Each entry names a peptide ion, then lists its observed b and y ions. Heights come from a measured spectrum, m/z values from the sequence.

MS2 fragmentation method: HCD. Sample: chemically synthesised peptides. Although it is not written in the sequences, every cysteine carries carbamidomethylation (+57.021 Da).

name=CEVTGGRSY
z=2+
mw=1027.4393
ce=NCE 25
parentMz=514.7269
182.081 <0.040>[y1]  269.113 <0.020>[y2]  290.081 <0.710>[b2]  320.656 <0.020>[y6++]  370.190 <0.020>[y7++]
389.149 <0.360>[b3]  424.190 <0.050>[b8++]  482.236 <0.070>[y4]  490.197 <0.100>[b4]  539.257 <0.420>[y5]
547.218 <0.010>[b5]  640.305 <1.000>[y6]  739.373 <0.800>[y7]  760.341 <0.020>[b7]  868.416 <0.070>[y8]

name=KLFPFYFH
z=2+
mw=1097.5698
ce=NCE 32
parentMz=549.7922
156.077 <0.934>[y1]  242.186 <0.154>[b2]  303.145 <0.516>[y2]  355.668 <0.187>[y5++]  389.255 <0.253>[b3]
429.203 <0.055>[y6++]  466.208 <0.319>[y3]  613.277 <0.165>[y4]  633.376 <0.044>[b5]  710.330 <1.000>[y5]
796.439 <0.077>[b6]  857.398 <0.604>[y6]  943.508 <0.110>[b7]  970.482 <0.143>[y7]

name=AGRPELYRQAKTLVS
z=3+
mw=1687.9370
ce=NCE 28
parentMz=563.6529
106.050 <0.100>[y1]  205.118 <0.300>[y2]  285.167 <0.067>[b3]  472.259 <0.067>[b8++]  511.262 <0.100>[b5]
536.288 <0.067>[b9++]  571.807 <0.367>[b10++]  589.848 <0.100>[y10++]  624.346 <0.033>[b6]  635.854 <0.900>[b11++]
686.378 <0.433>[b12++]  702.896 <0.100>[y12++]  742.920 <1.000>[b13++]  792.454 <0.133>[b14++]

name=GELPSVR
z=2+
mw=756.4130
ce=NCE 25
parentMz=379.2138
175.119 <0.030>[y1]  187.071 <0.300>[b2]  229.640 <0.250>[y4++]  286.182 <0.100>[y5++]  300.155 <0.040>[b3]
361.219 <0.060>[y3]  458.272 <1.000>[y4]  571.356 <0.230>[y5]

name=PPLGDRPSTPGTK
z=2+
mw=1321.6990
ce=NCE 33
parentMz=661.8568
147.113 <0.100>[y1]  195.113 <0.050>[b2]  248.160 <0.060>[y2]  305.182 <0.030>[y3]  308.197 <0.040>[b3]
402.235 <0.270>[y4]  461.243 <0.010>[b9++]  480.245 <0.070>[b5]  503.282 <0.010>[y5]  508.262 <0.010>[y10++]
538.280 <0.030>[b11++]  564.804 <0.060>[y11++]  588.804 <0.090>[b12++]  613.330 <1.000>[y12++]  636.346 <0.040>[b6]
687.367 <0.050>[y7]  843.468 <0.090>[y8]  921.479 <0.080>[b9]  958.495 <0.020>[y9]  1015.517 <0.140>[y10]
1075.553 <0.040>[b11]  1128.601 <0.140>[y11]  1176.601 <0.020>[b12]  1225.654 <0.290>[y12]

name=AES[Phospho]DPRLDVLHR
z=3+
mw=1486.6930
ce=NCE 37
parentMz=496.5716
175.119 <0.120>[y1]  201.087 <0.060>[b2]  312.178 <0.030>[y2]  425.262 <0.040>[y3]  454.775 <0.010>[y7++]
503.301 <1.000>[y8++]  524.330 <0.070>[y4]  639.357 <0.020>[y5]  752.441 <0.040>[y6]